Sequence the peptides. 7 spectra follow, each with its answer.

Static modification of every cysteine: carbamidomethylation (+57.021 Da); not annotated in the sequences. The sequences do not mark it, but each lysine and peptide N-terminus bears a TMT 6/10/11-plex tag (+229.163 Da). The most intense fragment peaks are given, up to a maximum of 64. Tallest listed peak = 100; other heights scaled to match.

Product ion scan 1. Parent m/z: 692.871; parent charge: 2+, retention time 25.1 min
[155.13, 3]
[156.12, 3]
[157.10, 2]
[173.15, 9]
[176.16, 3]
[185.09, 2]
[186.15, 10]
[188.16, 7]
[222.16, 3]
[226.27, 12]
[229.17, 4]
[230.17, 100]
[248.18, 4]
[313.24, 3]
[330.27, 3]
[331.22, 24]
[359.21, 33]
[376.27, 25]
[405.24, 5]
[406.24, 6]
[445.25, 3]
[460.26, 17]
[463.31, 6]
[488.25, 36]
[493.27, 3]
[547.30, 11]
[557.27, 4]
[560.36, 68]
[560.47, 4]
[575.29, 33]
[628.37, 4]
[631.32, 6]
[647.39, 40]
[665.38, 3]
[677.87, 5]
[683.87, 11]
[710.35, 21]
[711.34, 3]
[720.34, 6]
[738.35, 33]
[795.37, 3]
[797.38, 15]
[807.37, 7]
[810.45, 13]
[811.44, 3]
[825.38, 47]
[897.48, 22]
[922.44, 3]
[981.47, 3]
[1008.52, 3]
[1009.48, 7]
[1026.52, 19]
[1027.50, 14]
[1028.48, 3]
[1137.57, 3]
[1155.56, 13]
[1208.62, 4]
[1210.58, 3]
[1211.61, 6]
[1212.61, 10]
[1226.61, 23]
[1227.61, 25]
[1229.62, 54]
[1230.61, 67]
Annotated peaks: 157.10 -> internal-SP-CO; 185.09 -> internal-SP; 230.17 -> intact tag; 331.22 -> a(1); 359.21 -> b(1); 376.27 -> y(1); 460.26 -> a(2); 463.31 -> y(2); 488.25 -> b(2); 547.30 -> a(3); 557.27 -> b(3)-H2O; 560.36 -> y(3); 575.29 -> b(3); 647.39 -> y(4); 683.87 -> parent-H2O²⁺; 710.35 -> a(4); 720.34 -> b(4)-H2O; 738.35 -> b(4); 797.38 -> a(5); 807.37 -> b(5)-H2O; 810.45 -> y(5); 825.38 -> b(5); 897.48 -> y(6); 922.44 -> b(6); 1008.52 -> y(7)-H2O; 1026.52 -> y(7)
Potential peptides: {"EESYSPSK": "near certain"}

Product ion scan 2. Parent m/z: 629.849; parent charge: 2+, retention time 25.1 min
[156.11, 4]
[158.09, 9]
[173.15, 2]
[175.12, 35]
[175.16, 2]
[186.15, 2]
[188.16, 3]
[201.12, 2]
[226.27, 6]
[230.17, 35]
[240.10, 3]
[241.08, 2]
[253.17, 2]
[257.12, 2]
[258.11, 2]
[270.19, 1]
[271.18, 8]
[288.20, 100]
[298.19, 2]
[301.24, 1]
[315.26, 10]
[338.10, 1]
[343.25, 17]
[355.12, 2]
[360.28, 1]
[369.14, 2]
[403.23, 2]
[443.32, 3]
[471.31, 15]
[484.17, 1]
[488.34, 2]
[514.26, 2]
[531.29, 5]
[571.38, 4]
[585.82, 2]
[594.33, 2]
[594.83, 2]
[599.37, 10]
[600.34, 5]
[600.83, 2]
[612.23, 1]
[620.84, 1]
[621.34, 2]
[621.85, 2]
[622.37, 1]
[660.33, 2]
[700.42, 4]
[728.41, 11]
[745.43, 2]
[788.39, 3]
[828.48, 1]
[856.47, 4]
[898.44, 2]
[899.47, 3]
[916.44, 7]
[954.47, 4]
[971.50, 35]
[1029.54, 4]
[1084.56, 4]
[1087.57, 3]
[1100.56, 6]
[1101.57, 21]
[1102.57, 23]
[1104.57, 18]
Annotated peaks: 158.09 -> y(1)-NH3; 175.12 -> y(1); 230.17 -> intact tag; 240.10 -> internal-QE-H2O; 257.12 -> internal-QQ; 258.11 -> internal-QE; 270.19 -> y(2)-H2O; 271.18 -> y(2)-NH3; 288.20 -> y(2); 315.26 -> a(1); 343.25 -> b(1); 403.23 -> y(3); 443.32 -> a(2); 471.31 -> b(2); 514.26 -> y(4)-NH3; 531.29 -> y(4); 571.38 -> a(3); 599.37 -> b(3); 620.84 -> parent-H2O²⁺; 621.34 -> parent-NH3²⁺; 660.33 -> y(5); 700.42 -> a(4); 728.41 -> b(4); 788.39 -> y(6); 856.47 -> b(5); 898.44 -> y(7)-H2O; 916.44 -> y(7); 954.47 -> b(6)-NH3; 971.50 -> b(6)
Potential peptides: {"LQQEQDLR": "near certain"}

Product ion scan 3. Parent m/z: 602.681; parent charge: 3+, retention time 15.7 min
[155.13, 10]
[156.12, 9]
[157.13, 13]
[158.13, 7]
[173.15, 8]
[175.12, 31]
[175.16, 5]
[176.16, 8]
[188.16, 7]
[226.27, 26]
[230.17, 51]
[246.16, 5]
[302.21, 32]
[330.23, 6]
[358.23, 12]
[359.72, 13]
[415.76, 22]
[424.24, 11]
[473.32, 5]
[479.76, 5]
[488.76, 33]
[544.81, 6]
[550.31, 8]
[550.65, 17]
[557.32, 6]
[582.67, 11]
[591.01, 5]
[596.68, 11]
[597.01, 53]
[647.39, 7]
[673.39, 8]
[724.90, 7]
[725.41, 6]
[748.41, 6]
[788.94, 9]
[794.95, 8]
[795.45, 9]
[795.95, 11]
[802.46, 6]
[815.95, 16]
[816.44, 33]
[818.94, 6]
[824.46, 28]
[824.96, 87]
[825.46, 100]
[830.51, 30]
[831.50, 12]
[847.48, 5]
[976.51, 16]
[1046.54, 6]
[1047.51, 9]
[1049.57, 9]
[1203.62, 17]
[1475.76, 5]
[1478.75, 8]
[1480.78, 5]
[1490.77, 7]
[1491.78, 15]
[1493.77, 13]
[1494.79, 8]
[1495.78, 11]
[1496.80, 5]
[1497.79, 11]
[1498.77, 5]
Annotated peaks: 175.12 -> y(1); 230.17 -> intact tag; 246.16 -> y(2); 302.21 -> y(3)²⁺; 330.23 -> a(1); 358.23 -> b(1); 359.72 -> y(4)²⁺; 415.76 -> b(3)²⁺; 424.24 -> y(5)²⁺; 479.76 -> y(6)-H2O²⁺; 488.76 -> y(6)²⁺; 596.68 -> parent-H2O³⁺; 597.01 -> parent-NH3³⁺; 724.90 -> y(8)²⁺; 830.51 -> b(3); 847.48 -> y(5); 1203.62 -> b(6)
Potential peptides: {"QKDEEDKAR": "near certain"}

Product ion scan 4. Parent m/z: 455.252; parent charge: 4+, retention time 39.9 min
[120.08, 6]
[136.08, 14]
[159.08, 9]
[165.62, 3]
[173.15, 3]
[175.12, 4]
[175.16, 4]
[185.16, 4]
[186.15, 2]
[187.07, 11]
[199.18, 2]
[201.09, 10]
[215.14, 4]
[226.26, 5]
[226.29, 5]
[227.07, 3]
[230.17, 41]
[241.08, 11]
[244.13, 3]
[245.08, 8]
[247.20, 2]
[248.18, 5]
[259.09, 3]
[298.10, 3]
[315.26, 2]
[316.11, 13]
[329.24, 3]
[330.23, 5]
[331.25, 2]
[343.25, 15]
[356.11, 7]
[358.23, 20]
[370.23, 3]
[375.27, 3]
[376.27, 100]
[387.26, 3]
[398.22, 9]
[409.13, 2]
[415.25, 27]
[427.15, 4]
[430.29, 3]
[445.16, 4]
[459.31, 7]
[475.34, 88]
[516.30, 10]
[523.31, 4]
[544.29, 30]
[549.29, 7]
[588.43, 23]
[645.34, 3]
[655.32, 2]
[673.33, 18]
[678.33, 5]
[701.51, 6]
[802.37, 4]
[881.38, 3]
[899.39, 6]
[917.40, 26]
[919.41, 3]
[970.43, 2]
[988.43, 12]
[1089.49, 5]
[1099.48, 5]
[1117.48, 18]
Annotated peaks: 159.08 -> internal-GE-CO; 187.07 -> internal-GE; 201.09 -> internal-AE; 227.07 -> internal-ED-H2O; 230.17 -> intact tag; 241.08 -> internal-EE-H2O; 245.08 -> internal-ED; 259.09 -> internal-EE; 298.10 -> internal-GEE-H2O; 316.11 -> internal-GEE; 330.23 -> a(1); 358.23 -> b(1); 376.27 -> y(1); 398.22 -> b(2)-NH3; 415.25 -> b(2); 445.16 -> internal-GEEE; 475.34 -> y(2); 516.30 -> a(3); 544.29 -> b(3); 588.43 -> y(3); 645.34 -> a(4); 655.32 -> b(4)-H2O; 673.33 -> b(4); 701.51 -> y(4); 802.37 -> b(5); 899.39 -> b(6)-H2O; 917.40 -> b(6); 970.43 -> b(7)-H2O; 988.43 -> b(7); 1089.49 -> a(8); 1099.48 -> b(8)-H2O; 1117.48 -> b(8)
Potential peptides: {"QGEEEDAEIIVK": "near certain"}

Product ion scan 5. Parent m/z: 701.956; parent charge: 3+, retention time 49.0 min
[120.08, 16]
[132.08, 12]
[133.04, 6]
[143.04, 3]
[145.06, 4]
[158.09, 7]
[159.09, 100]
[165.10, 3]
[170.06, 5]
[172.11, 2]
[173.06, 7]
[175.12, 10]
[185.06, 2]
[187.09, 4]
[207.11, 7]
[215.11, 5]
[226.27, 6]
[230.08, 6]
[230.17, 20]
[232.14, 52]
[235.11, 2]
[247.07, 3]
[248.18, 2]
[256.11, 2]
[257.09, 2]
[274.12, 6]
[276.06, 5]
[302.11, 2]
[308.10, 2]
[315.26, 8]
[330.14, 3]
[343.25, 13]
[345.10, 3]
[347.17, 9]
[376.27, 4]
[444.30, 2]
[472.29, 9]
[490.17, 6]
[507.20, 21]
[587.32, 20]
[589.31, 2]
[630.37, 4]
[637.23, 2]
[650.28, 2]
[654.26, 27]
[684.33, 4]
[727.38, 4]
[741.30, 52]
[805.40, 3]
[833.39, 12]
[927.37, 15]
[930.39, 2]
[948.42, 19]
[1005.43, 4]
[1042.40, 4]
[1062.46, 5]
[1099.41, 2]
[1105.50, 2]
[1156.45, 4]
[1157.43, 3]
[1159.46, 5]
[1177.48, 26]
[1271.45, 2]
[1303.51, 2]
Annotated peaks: 120.08 -> imm(F); 133.04 -> imm(C(cam)); 145.06 -> internal-DG-CO; 158.09 -> y(1)-NH3; 159.09 -> imm(W); 173.06 -> internal-DG; 175.12 -> y(1); 207.11 -> internal-SF-CO; 215.11 -> y(2)-NH3; 230.08 -> internal-DGG; 230.17 -> intact tag; 232.14 -> y(2); 235.11 -> internal-SF; 247.07 -> internal-DM; 256.11 -> internal-WS-H2O; 274.12 -> internal-WS; 276.06 -> internal-CD; 302.11 -> internal-DW; 308.10 -> internal-FC; 315.26 -> a(1); 330.14 -> y(3)-NH3; 343.25 -> b(1); 345.10 -> internal-DGGD; 347.17 -> y(3); 444.30 -> a(2); 472.29 -> b(2); 490.17 -> y(4)-NH3; 507.20 -> y(4); 587.32 -> b(3); 637.23 -> y(5)-NH3; 654.26 -> y(5); 684.33 -> b(4)-H2O; 741.30 -> y(6); 805.40 -> a(5); 833.39 -> b(5); 927.37 -> y(7); 948.42 -> b(6); 1005.43 -> b(7); 1042.40 -> y(8); 1062.46 -> b(8); 1156.45 -> y(10); 1177.48 -> b(9)
Potential peptides: {"IEDDMDGGDWSFCDGR": "near certain"}

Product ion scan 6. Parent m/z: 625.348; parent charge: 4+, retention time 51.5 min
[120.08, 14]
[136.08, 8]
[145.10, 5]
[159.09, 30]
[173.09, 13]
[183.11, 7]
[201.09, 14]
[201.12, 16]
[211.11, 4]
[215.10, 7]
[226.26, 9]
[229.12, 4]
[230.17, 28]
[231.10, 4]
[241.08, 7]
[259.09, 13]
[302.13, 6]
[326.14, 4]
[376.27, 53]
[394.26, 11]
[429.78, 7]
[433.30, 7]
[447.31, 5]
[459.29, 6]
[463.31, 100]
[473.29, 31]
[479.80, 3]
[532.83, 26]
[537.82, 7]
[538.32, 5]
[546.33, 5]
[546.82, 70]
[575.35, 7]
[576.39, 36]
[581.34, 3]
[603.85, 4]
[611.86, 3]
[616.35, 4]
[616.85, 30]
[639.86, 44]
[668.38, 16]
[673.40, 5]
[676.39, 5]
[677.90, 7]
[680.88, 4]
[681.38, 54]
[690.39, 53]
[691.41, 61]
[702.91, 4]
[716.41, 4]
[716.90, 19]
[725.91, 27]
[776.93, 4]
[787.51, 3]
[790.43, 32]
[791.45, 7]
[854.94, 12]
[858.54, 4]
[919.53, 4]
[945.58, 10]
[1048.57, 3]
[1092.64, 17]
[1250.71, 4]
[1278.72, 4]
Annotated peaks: 120.08 -> imm(F); 145.10 -> internal-TA-CO; 159.09 -> imm(W); 173.09 -> internal-TA; 183.11 -> internal-LS-H2O; 201.09 -> internal-AE; 201.12 -> internal-LS; 211.11 -> internal-EV-H2O; 215.10 -> internal-VD; 229.12 -> internal-EV; 230.17 -> intact tag; 231.10 -> internal-EE-CO; 241.08 -> internal-EE-H2O; 259.09 -> internal-EE; 302.13 -> internal-TAE; 376.27 -> y(1); 394.26 -> b(3)²⁺; 429.78 -> b(4)²⁺; 463.31 -> y(2); 473.29 -> b(5)²⁺; 537.82 -> b(6)-H2O²⁺; 538.32 -> b(6)-NH3²⁺; 546.82 -> b(6)²⁺; 576.39 -> y(3); 639.86 -> b(7)²⁺; 673.40 -> y(4)-H2O; 681.38 -> b(8)-H2O²⁺; 690.39 -> b(8)²⁺; 691.41 -> y(4); 716.90 -> b(9)-H2O²⁺; 725.91 -> b(9)²⁺; 787.51 -> b(3); 790.43 -> b(10)²⁺; 854.94 -> b(11)²⁺; 858.54 -> b(4); 919.53 -> y(6); 945.58 -> b(5); 1048.57 -> y(7); 1092.64 -> b(6); 1278.72 -> b(7)
Potential peptides: {"KAEASFWTAEEVDLSK": "near certain"}

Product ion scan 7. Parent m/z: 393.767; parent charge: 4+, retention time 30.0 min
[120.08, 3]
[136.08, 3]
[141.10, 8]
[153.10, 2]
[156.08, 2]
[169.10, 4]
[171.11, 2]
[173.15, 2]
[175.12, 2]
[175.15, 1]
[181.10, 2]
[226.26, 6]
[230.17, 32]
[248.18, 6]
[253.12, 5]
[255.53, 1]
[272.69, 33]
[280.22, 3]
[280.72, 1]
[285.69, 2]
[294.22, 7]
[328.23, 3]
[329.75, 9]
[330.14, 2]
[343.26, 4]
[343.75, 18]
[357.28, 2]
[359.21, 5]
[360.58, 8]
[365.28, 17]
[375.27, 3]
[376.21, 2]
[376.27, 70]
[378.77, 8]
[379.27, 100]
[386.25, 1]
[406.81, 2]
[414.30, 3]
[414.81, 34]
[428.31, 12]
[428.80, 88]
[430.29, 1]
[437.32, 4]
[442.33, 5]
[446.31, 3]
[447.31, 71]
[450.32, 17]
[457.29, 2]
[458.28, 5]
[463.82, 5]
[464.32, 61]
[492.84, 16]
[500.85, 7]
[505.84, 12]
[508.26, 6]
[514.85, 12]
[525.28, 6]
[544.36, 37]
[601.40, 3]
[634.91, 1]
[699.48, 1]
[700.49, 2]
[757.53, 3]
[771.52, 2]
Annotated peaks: 141.10 -> internal-PA-CO; 169.10 -> internal-PA; 171.11 -> internal-VA; 230.17 -> intact tag; 272.69 -> y(3)²⁺; 294.22 -> b(1)²⁺; 343.75 -> b(2)²⁺; 376.27 -> y(1); 379.27 -> b(3)²⁺; 428.80 -> b(4)²⁺; 447.31 -> y(2); 464.32 -> b(5)²⁺; 505.84 -> b(6)-H2O²⁺; 514.85 -> b(6)²⁺; 544.36 -> y(3); 757.53 -> b(3)
Potential peptides: {"KVAVATPAK": "near certain"}

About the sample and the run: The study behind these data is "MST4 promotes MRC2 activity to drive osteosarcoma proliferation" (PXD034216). Sample species: Homo sapiens. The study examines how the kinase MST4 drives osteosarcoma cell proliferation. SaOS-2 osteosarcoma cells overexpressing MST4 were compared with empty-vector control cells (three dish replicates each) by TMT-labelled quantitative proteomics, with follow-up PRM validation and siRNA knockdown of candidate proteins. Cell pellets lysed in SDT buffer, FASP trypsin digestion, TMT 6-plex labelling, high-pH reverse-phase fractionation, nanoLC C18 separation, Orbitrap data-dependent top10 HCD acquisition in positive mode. Sample details: strain: SaOS-2; material: osteosarcoma cells; tmt mix: MST4 overexpression and empty vector control, three replicates each. Proteolysis was carried out with trypsin. Precursors were fragmented using HCD; instrument: Orbitrap Fusion.